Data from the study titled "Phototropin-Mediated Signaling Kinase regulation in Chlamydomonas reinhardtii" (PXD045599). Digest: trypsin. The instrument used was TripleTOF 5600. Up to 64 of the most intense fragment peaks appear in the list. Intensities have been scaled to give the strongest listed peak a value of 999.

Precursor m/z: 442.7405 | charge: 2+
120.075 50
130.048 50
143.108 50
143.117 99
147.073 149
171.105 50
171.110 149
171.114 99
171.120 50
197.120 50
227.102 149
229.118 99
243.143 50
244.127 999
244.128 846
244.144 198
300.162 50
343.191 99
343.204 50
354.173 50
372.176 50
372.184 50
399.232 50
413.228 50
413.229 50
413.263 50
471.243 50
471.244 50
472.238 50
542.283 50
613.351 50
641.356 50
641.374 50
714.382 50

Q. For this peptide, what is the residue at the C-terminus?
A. Glutamine (Q)

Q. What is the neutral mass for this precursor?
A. It is 883.466 Da, since (m/z − 1.00728) × 2 gives that value.

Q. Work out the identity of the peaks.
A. y2+ +PQ = 244.128, y3+ +V = 343.204, y4+ +E = 472.238, b2+ +AV = 171.114, b5+ +EIE = 542.283, b6+ +V = 641.356, y1-NH3+ = 130.048, y2-NH3+ = 227.102, a2+ = 143.117, internal-EIE = 372.176, internal-VEIE = 471.244

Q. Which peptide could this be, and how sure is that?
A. AVEIEVPQ (98%)